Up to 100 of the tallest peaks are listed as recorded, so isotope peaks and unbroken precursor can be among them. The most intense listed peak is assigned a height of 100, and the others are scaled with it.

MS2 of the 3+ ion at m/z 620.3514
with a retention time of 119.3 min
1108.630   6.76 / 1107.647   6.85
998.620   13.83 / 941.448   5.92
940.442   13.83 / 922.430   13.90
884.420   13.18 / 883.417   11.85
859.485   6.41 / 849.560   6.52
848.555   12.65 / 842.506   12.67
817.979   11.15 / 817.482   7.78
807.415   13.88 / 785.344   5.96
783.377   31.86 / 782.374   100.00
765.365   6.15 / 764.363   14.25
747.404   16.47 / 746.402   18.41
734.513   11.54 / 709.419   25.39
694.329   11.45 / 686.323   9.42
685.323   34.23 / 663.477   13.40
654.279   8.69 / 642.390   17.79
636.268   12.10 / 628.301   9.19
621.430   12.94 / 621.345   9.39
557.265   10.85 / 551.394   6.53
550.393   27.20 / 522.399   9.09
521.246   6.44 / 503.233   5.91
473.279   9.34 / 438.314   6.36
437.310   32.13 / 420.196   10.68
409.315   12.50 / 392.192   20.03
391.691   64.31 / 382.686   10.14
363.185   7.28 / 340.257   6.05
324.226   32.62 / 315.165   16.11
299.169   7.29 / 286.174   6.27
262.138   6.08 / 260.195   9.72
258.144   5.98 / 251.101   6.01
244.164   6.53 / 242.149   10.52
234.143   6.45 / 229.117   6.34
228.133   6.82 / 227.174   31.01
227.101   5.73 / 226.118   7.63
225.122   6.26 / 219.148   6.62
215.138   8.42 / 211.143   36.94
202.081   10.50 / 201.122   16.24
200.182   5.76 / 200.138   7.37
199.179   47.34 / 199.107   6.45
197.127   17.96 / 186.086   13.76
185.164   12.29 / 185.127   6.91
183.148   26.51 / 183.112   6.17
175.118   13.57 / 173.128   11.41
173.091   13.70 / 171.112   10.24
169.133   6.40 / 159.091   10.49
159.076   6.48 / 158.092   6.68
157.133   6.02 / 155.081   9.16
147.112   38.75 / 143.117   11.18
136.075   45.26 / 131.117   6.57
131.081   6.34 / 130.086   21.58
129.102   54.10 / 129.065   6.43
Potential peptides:
#1 LPLLLIANAGTPGAGHTDK (99%)
PTMs: none
Monoisotopic mass: 1858.0312 Da
Mass error: +0.6 ppm
Share of listed intensity explained: 66%
Bonds covered: 16 of 18
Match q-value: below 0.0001
From protein: Pyridoxal-dependent decarboxylase domain-containing protein 1 (PDXDC1, A0A671V460)
Measured neutral mass: 1858.032 Da
Residues the ladder does not order: L1-P2, G15-H16
Matched peaks: 129.065 int(AG), 129.102 y1-H2O, 130.086 y1-NH3, 131.081 int(GT-CO), 147.112 y1, 155.081 int(PG), 157.133 int(IA-CO), 158.092 int(AN-CO), 159.076 int(GT), 171.112 int(TP-CO), 173.091 y3-H2O^2, 183.148 a2, 185.127 int(IA), 186.086 int(AN), 199.107 int(TP), 199.179 int(LL-CO), 200.182 int(LL-CO) isotope, 211.143 b2, 226.118 int(PGA), 227.174 int(LL), 262.138 y2, 299.169 int(IAN), 324.226 b3, 340.257 int(LLL), 363.185 y3, 382.686 y8-H2O^2, 391.691 y8^2, 392.192 y8^2 isotope, 409.315 a4, 420.196 int(PGAGH), 437.310 b4, 438.314 b4 isotope, 521.246 int(PGAGHT), 522.399 a5, 550.393 b5, 551.394 b5 isotope, 557.265 y5, 621.430 int(PLLLIA), 628.301 y6, 663.477 b6, 685.323 y7, 686.323 y7 isotope, 734.513 b7, 764.363 y8-H2O, 765.365 y8-H2O isotope, 782.374 y8, 783.377 y8 isotope, 848.555 b8, 849.560 b8 isotope, 883.417 y9, 884.420 y9 isotope, 922.430 y10-H2O, 940.442 y10, 941.448 y10 isotope

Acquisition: This sample is of Sparus aurata origin. Recorded for this sample: material: skin mucus; treatment: hypoxia. The protease used was trypsin. Analysis was carried out on Q Exactive.